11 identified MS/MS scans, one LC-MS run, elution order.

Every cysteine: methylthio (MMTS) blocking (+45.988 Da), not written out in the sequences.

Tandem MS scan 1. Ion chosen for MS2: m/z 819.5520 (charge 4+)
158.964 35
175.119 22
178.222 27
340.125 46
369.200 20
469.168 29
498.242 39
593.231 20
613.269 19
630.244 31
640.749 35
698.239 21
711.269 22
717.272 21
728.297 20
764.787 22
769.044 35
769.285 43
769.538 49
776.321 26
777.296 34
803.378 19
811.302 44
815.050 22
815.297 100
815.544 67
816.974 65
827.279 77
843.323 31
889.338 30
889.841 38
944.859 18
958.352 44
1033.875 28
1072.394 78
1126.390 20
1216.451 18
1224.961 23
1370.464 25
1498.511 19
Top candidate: SDHEDNEPSDEDQHSGSEAHNDDDDEGHR
Assignment confidence: almost certain
Formula: C124H175N43O63; Precursor mass error: -0.7 ppm; Source protein: RNA polymerase-associated protein LEO1 (Leo1, Q5XJE5); Taxon: Mus musculus; Observed mass: 3274.179 Da
Peaks accounted for: 815.297 parent-NH3^4+, 1072.394 y9, 827.279 b7, 815.544 parent-NH3^4+ 13C, 816.974 y22^3+, 340.125 b3, 958.352 y8, 498.242 y4, 889.841 y16^2+ 13C, 640.749 y11^2+, 777.296 y14^2+, 843.323 y7, 889.338 y16^2+, 469.168 b4, 1033.875 b19^2+, 1370.464 b12, 1224.961 y22^2+, 175.119 y1, 711.269 y6-NH3, 815.050 parent-H2O^4+, 698.239 b6, 717.272 y19^3+, 369.200 y3, 728.297 y6, 1126.390 b10, 593.231 y16^3+, 1498.511 b13, 613.269 y5, 944.859 y17-NH3^2+, 1216.451 y22-NH3^2+

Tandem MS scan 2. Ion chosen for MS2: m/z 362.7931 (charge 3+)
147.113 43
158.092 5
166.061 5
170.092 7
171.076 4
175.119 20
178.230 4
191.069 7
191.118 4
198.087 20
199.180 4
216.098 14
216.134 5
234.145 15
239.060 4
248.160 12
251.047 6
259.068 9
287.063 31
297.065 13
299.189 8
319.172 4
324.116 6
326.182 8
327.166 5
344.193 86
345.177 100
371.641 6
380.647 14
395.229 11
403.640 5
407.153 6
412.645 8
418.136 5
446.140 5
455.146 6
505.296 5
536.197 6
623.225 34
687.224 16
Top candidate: LCHSEM(ox)CR
Assignment confidence: highly likely
Formula: C39H67N13O13S5; Precursor mass error: -0.9 ppm; Source protein: Complement C3 (C3, P01027); Taxon: Mus musculus; Observed mass: 1085.357 Da
Peaks accounted for: 623.225 y5-CH4SO, 175.119 y1, 687.224 y5, 380.647 y6-CH4SO^2+, 412.645 y6^2+, 536.197 y4-CH4SO, 407.153 y3-CH4SO, 324.116 y2, 158.092 y1-NH3, 403.640 y6-H2O^2+

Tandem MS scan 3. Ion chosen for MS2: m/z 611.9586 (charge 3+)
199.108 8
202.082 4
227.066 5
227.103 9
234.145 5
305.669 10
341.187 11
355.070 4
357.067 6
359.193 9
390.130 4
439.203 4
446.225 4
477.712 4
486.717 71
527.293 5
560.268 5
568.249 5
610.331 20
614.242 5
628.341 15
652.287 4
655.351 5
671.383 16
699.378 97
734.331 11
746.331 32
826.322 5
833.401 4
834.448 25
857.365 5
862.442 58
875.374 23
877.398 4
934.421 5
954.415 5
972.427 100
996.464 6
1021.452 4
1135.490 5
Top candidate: RVEAATAYPEGENSPDK
Assignment confidence: almost certain
Formula: C77H120N22O30; Precursor mass error: -0.1 ppm; Source protein: MORC family CW-type zinc finger protein 4 (Morc4, Q8BMD7); Taxon: Mus musculus; Observed mass: 1832.854 Da
Peaks accounted for: 972.427 y9, 699.378 b7, 486.717 y9^2+, 862.442 b8, 746.331 y7, 834.448 a8, 875.374 y8, 610.331 b6-H2O, 671.383 a7, 628.341 b6, 305.669 b6-H2O^2+, 359.193 y3, 227.103 internal-PE, 199.108 internal-PE-CO, 560.268 y5, 568.249 y10^2+, 954.415 y9-H2O, 1135.490 y10, 857.365 y8-H2O, 527.293 b5, 614.242 internal-PEGENS, 446.225 y4, 477.712 y9-H2O^2+
Another precursor seems to contribute: NSSGPQSGWM(ox)R, 2+, precursor 611.77. Ions: 202.082 b2, 652.287 y5, 877.398 y7, 934.421 y8, 1021.452 y9

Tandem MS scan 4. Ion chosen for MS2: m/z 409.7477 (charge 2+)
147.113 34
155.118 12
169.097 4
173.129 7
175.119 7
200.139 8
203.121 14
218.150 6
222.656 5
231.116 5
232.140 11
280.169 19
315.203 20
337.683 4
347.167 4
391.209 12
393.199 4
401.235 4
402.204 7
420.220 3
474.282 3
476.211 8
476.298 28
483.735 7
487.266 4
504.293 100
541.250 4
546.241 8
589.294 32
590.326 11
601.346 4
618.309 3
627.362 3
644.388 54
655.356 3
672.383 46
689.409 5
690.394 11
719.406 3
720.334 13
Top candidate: RFSLPAK
Assignment confidence: almost certain
Formula: C38H63N11O9; Precursor mass error: -0.2 ppm; Source protein: Transcriptional regulator ATRX (Atrx, Q61687); Taxon: Mus musculus; Observed mass: 817.481 Da
Peaks accounted for: 504.293 b4, 644.388 a6, 672.383 b6, 147.113 y1, 476.298 a4, 315.203 y3, 391.209 b3, 200.139 y2-H2O, 218.150 y2, 487.266 b4-NH3, 401.235 parent-NH3^2+, 601.346 b5, 169.097 internal-PA, 655.356 b6-NH3

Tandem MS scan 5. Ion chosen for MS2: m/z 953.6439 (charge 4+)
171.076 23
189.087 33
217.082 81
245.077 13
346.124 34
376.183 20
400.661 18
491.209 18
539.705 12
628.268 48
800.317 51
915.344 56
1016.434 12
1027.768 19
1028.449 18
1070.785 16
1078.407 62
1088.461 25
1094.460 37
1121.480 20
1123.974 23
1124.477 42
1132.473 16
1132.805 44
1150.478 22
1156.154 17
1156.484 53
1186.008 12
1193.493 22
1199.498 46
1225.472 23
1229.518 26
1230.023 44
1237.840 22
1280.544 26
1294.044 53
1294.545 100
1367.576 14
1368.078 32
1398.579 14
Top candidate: TDEADAEERGPEENYSRPEAPNEFYDGDHDNDK
Assignment confidence: highly likely
Formula: C157H223N45O67; Precursor mass error: +1.0 ppm; Source protein: Histone deacetylase 3 (Hdac3, O88895); Taxon: Mus musculus; Observed mass: 3810.546 Da
Peaks accounted for: 1294.545 b23^2+ 13C, 217.082 b2, 1078.407 y9, 915.344 y8, 1294.044 b23^2+, 1156.484 y30^3+ 13C, 800.317 y7, 628.268 y5, 1132.805 y29^3+ 13C, 1230.023 b22^2+ 13C, 1124.477 b20^2+ 13C, 346.124 b3, 189.087 a2, 1368.078 b24^2+ 13C, 1229.518 b22^2+, 1088.461 b19^2+, 1225.472 y10, 1123.974 b20^2+, 376.183 y3, 491.209 y4, 400.661 y7^2+, 1156.154 y30^3+, 1132.473 y29^3+, 1367.576 b24^2+, 245.077 internal-DE, 539.705 y9^2+

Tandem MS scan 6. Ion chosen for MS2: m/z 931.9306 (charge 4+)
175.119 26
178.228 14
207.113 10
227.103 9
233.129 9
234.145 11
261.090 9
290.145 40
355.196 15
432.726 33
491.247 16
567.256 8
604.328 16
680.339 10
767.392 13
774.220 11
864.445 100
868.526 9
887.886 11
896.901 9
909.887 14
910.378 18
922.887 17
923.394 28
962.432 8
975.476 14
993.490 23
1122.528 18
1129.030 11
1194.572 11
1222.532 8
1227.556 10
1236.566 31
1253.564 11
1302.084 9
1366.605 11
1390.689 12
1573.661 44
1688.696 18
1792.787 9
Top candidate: YAQGFLPEKPPQQDHTTTTDSEMEEPYLQESK
Assignment confidence: highly likely
Formula: C162H242N40O59S; Precursor mass error: +1.2 ppm; Source protein: Polyhomeotic-like protein 2 (Phc2, Q9QWH1); Taxon: Mus musculus; Observed mass: 3723.693 Da
Peaks accounted for: 864.445 y7, 432.726 y7^2+, 1236.566 b22^2+, 993.490 y8, 1122.528 y9, 604.328 y5, 491.247 y4, 355.196 internal-PEK, 975.476 y8-H2O, 767.392 y6, 234.145 y2, 1366.605 b24^2+, 1253.564 y10, 1227.556 b22-H2O^2+, 680.339 b6, 207.113 a2, 261.090 internal-EM, 1302.084 b23^2+, 227.103 internal-PE, 567.256 b5

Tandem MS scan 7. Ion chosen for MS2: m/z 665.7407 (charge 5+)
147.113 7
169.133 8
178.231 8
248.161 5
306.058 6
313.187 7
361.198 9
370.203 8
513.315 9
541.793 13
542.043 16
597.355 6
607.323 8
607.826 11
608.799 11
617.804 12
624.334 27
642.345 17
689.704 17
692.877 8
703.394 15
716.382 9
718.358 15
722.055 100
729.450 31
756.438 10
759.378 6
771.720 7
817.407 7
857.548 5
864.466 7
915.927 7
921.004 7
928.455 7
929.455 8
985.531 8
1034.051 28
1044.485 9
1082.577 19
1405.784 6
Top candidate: QAILESPVSSCPPELANHPDAQHKPGTILTK
Assignment confidence: highly likely
Formula: C144H234N40O46S2; Precursor mass error: +0.9 ppm; Source protein: Probable ATP-dependent RNA helicase DDX23 (Ddx23, D3Z0M9); Taxon: Mus musculus; Observed mass: 3323.667 Da
Peaks accounted for: 722.055 y20^3+, 729.450 y7, 1034.051 y19^2+, 624.334 b6-H2O, 1082.577 y20^2+, 642.345 b6, 689.704 y19^3+, 703.394 y13^2+, 985.531 y18^2+, 864.466 y16^2+, 147.113 y1, 313.187 b3, 921.004 y17^2+, 771.720 y21^3+, 597.355 y11^2+, 1405.784 y13, 248.161 y2, 857.548 y8

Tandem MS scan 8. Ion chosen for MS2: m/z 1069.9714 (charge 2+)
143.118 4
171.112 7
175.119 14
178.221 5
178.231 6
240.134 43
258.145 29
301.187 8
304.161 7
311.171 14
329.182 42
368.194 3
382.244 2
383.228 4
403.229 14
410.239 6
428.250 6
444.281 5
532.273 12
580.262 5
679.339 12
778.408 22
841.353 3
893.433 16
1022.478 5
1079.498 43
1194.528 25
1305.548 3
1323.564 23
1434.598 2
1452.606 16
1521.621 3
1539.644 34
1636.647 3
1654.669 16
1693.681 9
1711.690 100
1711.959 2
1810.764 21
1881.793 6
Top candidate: GTVAVGDSEEDGEDVFEVER
Assignment confidence: almost certain
Formula: C88H135N23O39; Precursor mass error: -0.2 ppm; Source protein: M-phase phosphoprotein 8 (Mphosph8, Q3TYA6); Taxon: Mus musculus; Observed mass: 2137.928 Da
Peaks accounted for: 1711.690 y15, 1079.498 y9, 240.134 b3-H2O, 329.182 b4, 1539.644 y13, 258.145 b3, 1194.528 y10, 1323.564 y11, 778.408 y6, 1810.764 y16, 1654.669 y14, 893.433 y7, 1452.606 y12, 175.119 y1, 403.229 y3, 311.171 b4-H2O, 679.339 y5, 532.273 y4, 1693.681 y15-H2O, 301.187 a4, 304.161 y2, 171.112 internal-VA, 410.239 b5-H2O, 1881.793 y17, 428.250 b5, 1022.478 y8, 143.118 internal-VA-CO, 1636.647 y14-H2O, 1305.548 y11-H2O, 1521.621 y13-H2O, 1434.598 y12-H2O

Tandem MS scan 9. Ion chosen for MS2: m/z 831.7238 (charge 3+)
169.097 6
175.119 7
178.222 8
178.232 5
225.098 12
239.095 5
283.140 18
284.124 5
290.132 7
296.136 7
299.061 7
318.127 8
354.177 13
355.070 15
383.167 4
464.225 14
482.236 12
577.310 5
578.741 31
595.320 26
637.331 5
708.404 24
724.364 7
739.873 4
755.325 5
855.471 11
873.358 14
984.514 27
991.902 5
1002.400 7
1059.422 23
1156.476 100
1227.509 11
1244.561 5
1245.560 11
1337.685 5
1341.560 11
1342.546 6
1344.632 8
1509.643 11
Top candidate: SHASVIIFEPANAPGECSGYIER
Assignment confidence: almost certain
Formula: C108H165N29O35S2; Precursor mass error: +1.3 ppm; Source protein: Paternally-expressed gene 3 protein (Peg3, Q3URU2); Taxon: Mus musculus; Observed mass: 2492.150 Da
Peaks accounted for: 1156.476 y10, 578.741 y10^2+, 984.514 b9, 595.320 b6, 708.404 b7, 1059.422 y9, 283.140 internal-PAN, 464.225 b5-H2O, 873.358 y7, 354.177 internal-PANA, 482.236 b5, 225.098 b2, 855.471 b8, 1509.643 y14, 1341.560 y12, 1227.509 y11, 724.364 y6, 1002.400 y8, 175.119 y1, 296.136 b3, 169.097 internal-PA, 577.310 b6-H2O, 284.124 internal-PGE, 637.331 y5, 755.325 y14^2+, 1337.685 b13, 383.167 b4

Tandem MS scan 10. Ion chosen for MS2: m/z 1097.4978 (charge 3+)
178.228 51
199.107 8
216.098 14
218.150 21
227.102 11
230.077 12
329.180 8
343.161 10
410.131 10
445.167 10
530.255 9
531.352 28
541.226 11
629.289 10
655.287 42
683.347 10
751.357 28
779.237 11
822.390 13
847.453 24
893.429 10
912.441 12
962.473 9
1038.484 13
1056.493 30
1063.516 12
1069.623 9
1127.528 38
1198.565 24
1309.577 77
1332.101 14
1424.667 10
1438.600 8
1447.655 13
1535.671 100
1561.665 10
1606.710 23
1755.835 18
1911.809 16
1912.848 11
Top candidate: TNDGGLAAGSPAMHVASFAPEPCTDNSDSLIAK
Assignment confidence: highly likely
Formula: C137H216N38O50S3; Precursor mass error: +0.8 ppm; Source protein: A-kinase anchor protein 8 (Akap8, Q9DBR0); Taxon: Mus musculus; Observed mass: 3289.472 Da
Peaks accounted for: 1535.671 y14, 1309.577 y12, 655.287 y12^2+, 531.352 y5, 847.453 y8, 1606.710 y15, 218.150 y2, 216.098 b2, 1063.516 y10, 230.077 internal-ND, 541.226 b6-NH3, 227.102 internal-PE, 343.161 internal-DGGL, 445.167 b5, 629.289 b7, 962.473 y9, 199.107 internal-PE-CO

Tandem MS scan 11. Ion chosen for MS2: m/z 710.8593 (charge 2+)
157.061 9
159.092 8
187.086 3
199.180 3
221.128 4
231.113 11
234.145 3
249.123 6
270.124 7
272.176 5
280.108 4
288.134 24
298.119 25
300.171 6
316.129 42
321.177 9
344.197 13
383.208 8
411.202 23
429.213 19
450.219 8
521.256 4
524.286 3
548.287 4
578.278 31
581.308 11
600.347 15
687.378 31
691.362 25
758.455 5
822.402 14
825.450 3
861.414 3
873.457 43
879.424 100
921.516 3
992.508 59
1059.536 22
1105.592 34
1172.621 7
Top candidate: EWLLGMLGAESSK
Assignment confidence: almost certain
Formula: C63H101N15O20S; Precursor mass error: -1.9 ppm; Source protein: DNA topoisomerase 2-alpha (Top2a, Q01320); Taxon: Mus musculus; Observed mass: 1419.704 Da
Peaks accounted for: 879.424 y9, 992.508 y10, 316.129 b2, 1105.592 y11, 578.278 y6, 298.119 b2-H2O, 691.362 y7, 288.134 a2, 411.202 b3-H2O, 429.213 b3, 822.402 y8, 581.308 b5-H2O, 321.177 y3, 159.092 Imm-W, 450.219 y4, 300.171 internal-WL, 272.176 internal-WL-CO, 521.256 y5, 524.286 b4-H2O, 861.414 y9-H2O, 234.145 y2

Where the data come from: Organism(s): Mus musculus. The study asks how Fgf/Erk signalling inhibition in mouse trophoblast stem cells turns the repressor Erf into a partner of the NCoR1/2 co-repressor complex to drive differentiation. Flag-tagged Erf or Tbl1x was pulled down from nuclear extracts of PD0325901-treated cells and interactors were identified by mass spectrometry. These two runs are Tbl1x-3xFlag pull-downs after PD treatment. Recorded for this sample: strain: TSGFP trophoblast stem cell line; material: trophoblast stem cells; genotype: Tbl1x-3xFlag overexpression; treatment: PD0325901; dose: 3 µM; extract: anti-FLAG co-immunoprecipitation of nuclear extract, on-bead digest; method: Orbitrap Fusion Lumos. The protease here was trypsin. Ion dissociation was performed by HCD.